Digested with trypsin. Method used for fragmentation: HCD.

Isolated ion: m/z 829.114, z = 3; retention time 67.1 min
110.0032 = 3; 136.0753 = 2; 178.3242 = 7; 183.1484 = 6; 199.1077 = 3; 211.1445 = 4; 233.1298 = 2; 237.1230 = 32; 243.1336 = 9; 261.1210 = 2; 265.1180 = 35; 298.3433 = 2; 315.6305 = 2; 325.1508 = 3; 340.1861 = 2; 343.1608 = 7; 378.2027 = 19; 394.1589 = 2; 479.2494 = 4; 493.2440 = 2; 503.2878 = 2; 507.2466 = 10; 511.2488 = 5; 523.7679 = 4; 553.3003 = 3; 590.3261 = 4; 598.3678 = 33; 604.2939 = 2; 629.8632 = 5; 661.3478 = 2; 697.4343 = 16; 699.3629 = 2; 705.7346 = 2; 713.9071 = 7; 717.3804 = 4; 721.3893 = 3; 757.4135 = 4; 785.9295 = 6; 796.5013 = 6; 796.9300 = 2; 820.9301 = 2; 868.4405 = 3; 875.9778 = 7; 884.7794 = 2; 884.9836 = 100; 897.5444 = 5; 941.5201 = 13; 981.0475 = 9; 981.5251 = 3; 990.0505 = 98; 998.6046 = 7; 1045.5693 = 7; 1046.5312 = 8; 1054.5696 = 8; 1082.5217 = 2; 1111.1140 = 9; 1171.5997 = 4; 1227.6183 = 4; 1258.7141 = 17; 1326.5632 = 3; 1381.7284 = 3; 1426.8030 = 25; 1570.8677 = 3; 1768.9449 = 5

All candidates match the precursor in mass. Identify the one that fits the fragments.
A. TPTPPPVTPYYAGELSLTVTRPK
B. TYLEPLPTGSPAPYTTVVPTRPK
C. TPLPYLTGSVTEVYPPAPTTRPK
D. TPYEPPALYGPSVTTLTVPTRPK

B, namely TYLEPLPTGSPAPYTTVVPTRPK.

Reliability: 0.99
Fragment annotation: y17 2+ at 884.9836 | y19 2+ at 990.0505 | b2 at 265.1180 | y5 at 598.3678 | a2 at 237.1230 | y13 at 1426.8030 | b3 at 378.2027 | y11 at 1258.7141 | y6 at 697.4343 | y18 2+ at 941.5201 | b4 at 507.2466 | int LE at 243.1336 | y19-H2O 2+ at 981.0475 | y21 2+ at 1111.1140 | y20 2+ at 1054.5696 | y9 at 998.6046 | y17-H2O 2+ at 875.9778 | int PTGS at 343.1608 | y13 2+ at 713.9071 | y20-H2O 2+ at 1045.5693 | int PL-CO at 183.1484 | y15 2+ at 785.9295 | y7 at 796.5013 | y17 at 1768.9449 | y8 at 897.5444 | int PTGSPA at 511.2488 | y11 2+ at 629.8632 | b12 at 1227.6183 | y14 2+ at 757.4135 | int PL at 211.1445 | a4 at 479.2494 | b6 at 717.3804 | int PLPTGS at 553.3003 | y15 at 1570.8677 | int PT at 199.1077 | y19-NH3 2+ at 981.5251 | b5 at 604.2939 | int LEP at 340.1861 | int PY-CO at 233.1298 | b6-H2O at 699.3629 | immonium Y at 136.0753 | int PY at 261.1210